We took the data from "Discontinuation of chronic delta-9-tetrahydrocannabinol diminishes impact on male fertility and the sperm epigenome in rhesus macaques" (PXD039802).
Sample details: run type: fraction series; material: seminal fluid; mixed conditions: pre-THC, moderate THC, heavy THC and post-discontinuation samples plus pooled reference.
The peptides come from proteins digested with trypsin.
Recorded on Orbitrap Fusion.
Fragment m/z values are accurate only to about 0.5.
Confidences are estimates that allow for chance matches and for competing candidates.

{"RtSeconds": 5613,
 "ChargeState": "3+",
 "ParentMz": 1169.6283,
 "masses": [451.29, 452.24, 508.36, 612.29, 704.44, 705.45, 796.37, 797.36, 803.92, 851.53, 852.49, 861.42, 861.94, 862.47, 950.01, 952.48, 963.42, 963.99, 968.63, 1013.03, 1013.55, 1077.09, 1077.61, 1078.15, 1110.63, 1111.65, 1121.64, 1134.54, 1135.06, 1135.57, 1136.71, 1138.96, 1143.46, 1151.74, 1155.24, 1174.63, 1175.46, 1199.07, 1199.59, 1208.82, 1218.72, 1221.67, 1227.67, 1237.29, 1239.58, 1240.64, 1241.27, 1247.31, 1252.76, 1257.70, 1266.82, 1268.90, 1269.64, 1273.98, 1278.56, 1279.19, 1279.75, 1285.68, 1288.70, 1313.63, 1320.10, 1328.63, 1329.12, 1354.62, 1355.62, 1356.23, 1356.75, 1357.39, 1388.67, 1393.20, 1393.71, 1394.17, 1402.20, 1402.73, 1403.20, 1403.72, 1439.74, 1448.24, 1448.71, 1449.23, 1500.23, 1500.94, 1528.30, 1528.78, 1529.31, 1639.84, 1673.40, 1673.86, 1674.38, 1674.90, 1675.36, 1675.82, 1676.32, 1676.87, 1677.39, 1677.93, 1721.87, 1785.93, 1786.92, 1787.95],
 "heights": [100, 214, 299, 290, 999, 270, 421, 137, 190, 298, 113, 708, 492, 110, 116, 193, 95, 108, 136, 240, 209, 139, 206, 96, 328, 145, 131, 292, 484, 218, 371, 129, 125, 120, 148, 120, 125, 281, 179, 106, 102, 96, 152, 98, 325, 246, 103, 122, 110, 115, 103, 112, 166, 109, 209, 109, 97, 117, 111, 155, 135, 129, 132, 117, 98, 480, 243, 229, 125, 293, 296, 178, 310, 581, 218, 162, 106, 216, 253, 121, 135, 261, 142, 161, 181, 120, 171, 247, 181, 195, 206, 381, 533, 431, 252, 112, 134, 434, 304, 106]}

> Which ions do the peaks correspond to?
- 451.29: y1
- 508.36: y2
- 704.44: y4
- 851.53: y5
- 952.48: y6
- 1110.63: y8
- 1239.58: y9
- 1354.62: y10
- 1785.93: y14
- 1356.23: y20 2+
- 1448.24: y22 2+
- 1528.30: y23 2+
- 452.24: b1
- 612.29: b2
- 796.37: b4
- 1174.63: b8
- 803.92: b9 2+
- 1721.87: b10
- 861.42: b10 2+
- 963.99: b12 2+
- 1013.03: b13 2+
- 1077.09: b14 2+
- 1135.06: b15 2+
- 1199.07: b16 2+
- 1227.67: b17 2+
- 1329.12: b19 2+
- 1402.20: b20 2+
- 1500.23: b22 2+
- 1221.67: y9-H2O
- 1218.72: b17-H2O 2+
- 1393.20: b20-H2O 2+
- 705.45: y4 M+1
- 797.36: b4 M+1
- 852.49: y5 M+1
- 1111.65: y8 M+1
- 1240.64: y9 M+1
- 1355.62: y10 M+1
- 1786.92: y14 M+1

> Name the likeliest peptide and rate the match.
  (+304.21)-FC(+57.02)PSPPALK(+304.21)DGFVQDEGTTFPVGK(+304.21): 0.99

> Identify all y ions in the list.
y1, y2, y4, y5, y6, y8, y9, y10, y14, y20, y22 and y23.

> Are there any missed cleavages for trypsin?
1, located after K9.

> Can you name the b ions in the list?
b1, b2, b4, b8, b9, b10, b12, b13, b14, b15, b16, b17, b19, b20 and b22.